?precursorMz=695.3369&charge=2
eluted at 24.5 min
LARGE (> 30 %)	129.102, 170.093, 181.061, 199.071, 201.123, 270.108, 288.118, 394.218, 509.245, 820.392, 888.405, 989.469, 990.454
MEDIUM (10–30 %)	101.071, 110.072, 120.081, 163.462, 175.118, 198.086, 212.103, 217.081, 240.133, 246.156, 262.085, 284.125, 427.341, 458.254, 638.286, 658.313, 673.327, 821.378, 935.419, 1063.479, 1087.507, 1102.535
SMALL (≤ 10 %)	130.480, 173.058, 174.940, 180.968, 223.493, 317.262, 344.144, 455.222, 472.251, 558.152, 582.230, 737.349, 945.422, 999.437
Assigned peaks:
| m/z | ion |
|---|---|
| 175.118 | y1 |
| 246.156 | y2 |
| 472.251 | y4 |
| 673.327 | y6 |
| 888.405 | y8 |
| 989.469 | y9 |
| 1102.535 | y10 |
| 217.081 | b2 |
| 288.118 | b3 |
| 455.222 | y4-NH3 |
| 199.071 | b2-H2O |
| 270.108 | b3-H2O |
| 101.071 | imm(Q) |
Top hit: DTAITSQNSPEAR
Confidence: almost certain
Mods: none | Theoretical neutral mass: 1388.6532 Da | Precursor mass error: +4.4 ppm | Bonds covered: 8 of 12 | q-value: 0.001 | Measured neutral mass: 1388.659 Da | Stretches of unproven order: D1-T2, S6-Q7, N8-S9, P10-E11

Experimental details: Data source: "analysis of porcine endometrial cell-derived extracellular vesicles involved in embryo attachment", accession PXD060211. This sample is of Sus scrofa domesticus origin. The sample: strain: primary endometrial cells; material: extracellular vesicles from cell culture medium; medium: DMEM without fetal bovine serum. enzyme=trypsin. Instrument: Q Exactive.